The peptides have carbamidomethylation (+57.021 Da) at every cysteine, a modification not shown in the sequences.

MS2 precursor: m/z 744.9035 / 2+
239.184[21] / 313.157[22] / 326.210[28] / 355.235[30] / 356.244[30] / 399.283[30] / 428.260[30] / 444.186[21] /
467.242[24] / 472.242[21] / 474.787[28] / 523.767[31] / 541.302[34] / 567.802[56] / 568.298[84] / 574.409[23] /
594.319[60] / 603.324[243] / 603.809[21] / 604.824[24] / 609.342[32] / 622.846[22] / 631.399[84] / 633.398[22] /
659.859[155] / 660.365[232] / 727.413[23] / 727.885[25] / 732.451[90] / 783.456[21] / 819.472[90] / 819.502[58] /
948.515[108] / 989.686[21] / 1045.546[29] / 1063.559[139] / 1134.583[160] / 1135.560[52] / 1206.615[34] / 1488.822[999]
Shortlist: {"GILAADESTGTIGKR": "90%"}
Modifications: none; Chemical formula: C62H109N19O23; Bonds covered: 8 of 14; Stretches of unproven order: G1-I2, G10-R15
Assigned peaks: b4 355.235; y10-NH3 2+ 523.767; b6 541.302; y11 2+ 567.802; y12-H2O 2+ 594.319; y12 2+ 603.324; y6 631.399; y13 2+ 659.859; y13 2+ M+1 660.365; y7 732.451; y8 819.472; y9 948.515; y10-H2O 1045.546; y10 1063.559; y11 1134.583; parent 1488.822

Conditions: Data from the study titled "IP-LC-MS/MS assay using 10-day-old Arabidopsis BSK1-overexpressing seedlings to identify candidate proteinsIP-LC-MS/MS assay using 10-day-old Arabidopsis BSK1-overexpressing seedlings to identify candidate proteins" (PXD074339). Taxon: Arabidopsis thaliana. Enzyme used for proteolysis: trypsin. Acquired on timsTOF Pro with CID.